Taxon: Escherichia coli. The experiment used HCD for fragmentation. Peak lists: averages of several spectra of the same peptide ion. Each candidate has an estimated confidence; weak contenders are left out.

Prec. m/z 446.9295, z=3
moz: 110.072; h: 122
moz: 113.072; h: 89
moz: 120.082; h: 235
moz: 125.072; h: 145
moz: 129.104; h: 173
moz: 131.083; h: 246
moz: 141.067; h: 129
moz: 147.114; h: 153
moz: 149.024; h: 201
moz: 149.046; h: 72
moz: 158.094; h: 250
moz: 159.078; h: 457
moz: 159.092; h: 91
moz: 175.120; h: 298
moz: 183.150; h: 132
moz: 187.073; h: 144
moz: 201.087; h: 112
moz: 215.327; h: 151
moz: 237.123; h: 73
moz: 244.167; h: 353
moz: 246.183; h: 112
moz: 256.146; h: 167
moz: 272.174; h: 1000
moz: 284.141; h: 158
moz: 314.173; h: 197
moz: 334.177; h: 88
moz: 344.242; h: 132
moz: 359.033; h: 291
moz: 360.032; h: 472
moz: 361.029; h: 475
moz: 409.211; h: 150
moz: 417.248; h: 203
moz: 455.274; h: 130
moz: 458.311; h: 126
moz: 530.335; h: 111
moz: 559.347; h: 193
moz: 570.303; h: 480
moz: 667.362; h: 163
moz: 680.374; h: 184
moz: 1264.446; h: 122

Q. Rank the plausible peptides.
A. [+57.0215]-RLQDPLAELVK
Est. probability: 0.98

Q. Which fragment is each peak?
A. y1-H2O (129.10), y1 (147.11), y2 (246.18), b5^2 (334.18), b3 (455.27), y5 (559.35), b4 (570.30), b5 (667.36)

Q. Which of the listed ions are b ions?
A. b3, b4 and b5.

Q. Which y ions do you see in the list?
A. y1, y2 and y5.

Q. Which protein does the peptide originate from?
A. Protein YhgF (yhgF, P46837), residues 449 to 459.

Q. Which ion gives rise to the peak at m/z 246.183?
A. For m/z 246.183, the assignment is y2: the last 2 residues (VK), charge 1+.